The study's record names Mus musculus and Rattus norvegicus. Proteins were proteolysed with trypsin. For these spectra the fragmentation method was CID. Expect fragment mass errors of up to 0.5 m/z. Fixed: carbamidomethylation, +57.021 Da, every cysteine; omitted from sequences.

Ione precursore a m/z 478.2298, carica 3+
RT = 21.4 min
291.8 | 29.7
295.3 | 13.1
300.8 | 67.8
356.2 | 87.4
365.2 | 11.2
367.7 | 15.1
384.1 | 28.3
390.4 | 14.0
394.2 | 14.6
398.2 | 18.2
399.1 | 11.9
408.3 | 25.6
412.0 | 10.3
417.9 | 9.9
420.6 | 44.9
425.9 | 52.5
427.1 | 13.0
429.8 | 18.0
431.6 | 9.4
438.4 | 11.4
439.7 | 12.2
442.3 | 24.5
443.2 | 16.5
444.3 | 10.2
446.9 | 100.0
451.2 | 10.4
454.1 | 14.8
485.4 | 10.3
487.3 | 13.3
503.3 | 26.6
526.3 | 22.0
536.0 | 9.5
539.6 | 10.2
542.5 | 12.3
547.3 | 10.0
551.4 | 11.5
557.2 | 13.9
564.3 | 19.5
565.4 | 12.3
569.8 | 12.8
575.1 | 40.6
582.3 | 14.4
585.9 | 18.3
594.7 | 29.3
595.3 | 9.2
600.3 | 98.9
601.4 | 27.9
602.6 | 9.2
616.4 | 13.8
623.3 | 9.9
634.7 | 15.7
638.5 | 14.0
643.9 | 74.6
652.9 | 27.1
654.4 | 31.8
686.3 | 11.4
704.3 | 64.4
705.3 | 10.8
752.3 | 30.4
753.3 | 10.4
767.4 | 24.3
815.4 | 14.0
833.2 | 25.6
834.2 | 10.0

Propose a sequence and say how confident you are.
(fo)-ESSKDEEPLKDK 85%

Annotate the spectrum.
503.3  y4
600.3  y5
300.8  y5++
365.2  y6++
487.3  y8++
551.4  y9++
594.7  y10++
638.5  y11++
425.9  y11+++
575.1  b5
704.3  b6
833.2  b7
643.9  b11++
582.3  y5-H2O
429.8  y7++ or b11+++
601.4  y5 iso1
705.3  b6 iso1
834.2  b7 iso1

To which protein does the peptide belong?
Microtubule-associated protein 2 (Map2, P20357, Mus musculus), residues 363 to 374.

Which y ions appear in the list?
y4, y5, y6, y8, y9, y10 and y11.

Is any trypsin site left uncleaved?
2, C-terminal to K4 and K10.

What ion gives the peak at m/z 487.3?
m/z 487.3, ion y8++, the last 8 residues (DEEPLKDK), charge 2+.